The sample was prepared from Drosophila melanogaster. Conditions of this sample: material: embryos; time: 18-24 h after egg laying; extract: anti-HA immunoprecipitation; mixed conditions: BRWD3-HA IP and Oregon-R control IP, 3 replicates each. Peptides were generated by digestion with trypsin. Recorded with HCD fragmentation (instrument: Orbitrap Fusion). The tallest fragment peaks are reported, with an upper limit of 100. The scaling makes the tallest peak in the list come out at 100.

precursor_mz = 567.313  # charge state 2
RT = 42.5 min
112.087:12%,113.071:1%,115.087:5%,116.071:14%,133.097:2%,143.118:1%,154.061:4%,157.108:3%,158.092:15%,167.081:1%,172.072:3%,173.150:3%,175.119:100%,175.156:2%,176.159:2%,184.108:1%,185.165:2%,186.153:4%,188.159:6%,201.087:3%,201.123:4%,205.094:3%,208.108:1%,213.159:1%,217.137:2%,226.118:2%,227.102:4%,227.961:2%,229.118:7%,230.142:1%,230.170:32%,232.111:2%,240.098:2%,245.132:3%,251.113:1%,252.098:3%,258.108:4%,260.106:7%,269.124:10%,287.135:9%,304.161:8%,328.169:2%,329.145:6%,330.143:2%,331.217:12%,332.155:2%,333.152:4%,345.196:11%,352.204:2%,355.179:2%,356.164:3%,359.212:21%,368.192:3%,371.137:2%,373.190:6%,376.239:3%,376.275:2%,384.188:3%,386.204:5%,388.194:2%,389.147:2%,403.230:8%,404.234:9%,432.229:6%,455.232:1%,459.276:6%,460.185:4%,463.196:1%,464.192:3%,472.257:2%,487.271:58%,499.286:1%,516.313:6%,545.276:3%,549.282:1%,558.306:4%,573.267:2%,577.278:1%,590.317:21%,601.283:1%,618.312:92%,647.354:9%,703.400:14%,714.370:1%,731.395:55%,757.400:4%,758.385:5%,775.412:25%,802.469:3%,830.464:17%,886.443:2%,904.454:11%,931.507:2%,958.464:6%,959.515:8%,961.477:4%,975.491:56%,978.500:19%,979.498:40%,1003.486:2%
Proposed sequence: [+229.1629]-EQMIVER
How sure: 0.99
Modified residues: a TMT 6/10/11-plex tag on the N-terminus | Calculated mass: 1132.6113 Da | Share of listed intensity explained: 66% | Protein match: non-specific serine/threonine protein kinase (sti, M9PI41) | Residues: 867-873 | Order taken from the database: none
Interpreted peaks: 112.087 R-NH3 immonium | 157.108 y_1-H2O | 158.092 y_1-NH3 | 175.119 y_1 | 185.165 int. IV-CO | 201.123 int. VE-CO | 213.159 int. IV | 217.137 int. MI-CO | 229.118 int. VE | 230.170 tag ion | 232.111 int. QM-CO | 245.132 int. MI | 260.106 int. QM | 287.135 y_2-NH3 | 304.161 y_2 | 331.217 a_1 | 359.212 b_1 | 373.190 int. QMI | 386.204 y_3-NH3 | 403.230 y_3 | 459.276 a_2 | 472.257 int. QMIV | 487.271 b_2 | 499.286 y_4-NH3 | 516.313 y_4 | 558.306 precursor-H2O++ | 590.317 a_3 | 601.283 b_3-NH3 | 618.312 b_3 | 647.354 y_5 | 703.400 a_4 | 714.370 b_4-NH3 | 731.395 b_4 | 757.400 y_6-H2O | 758.385 y_6-NH3 | 775.412 y_6 | 802.469 a_5 | 830.464 b_5 | 931.507 a_6 | 959.515 b_6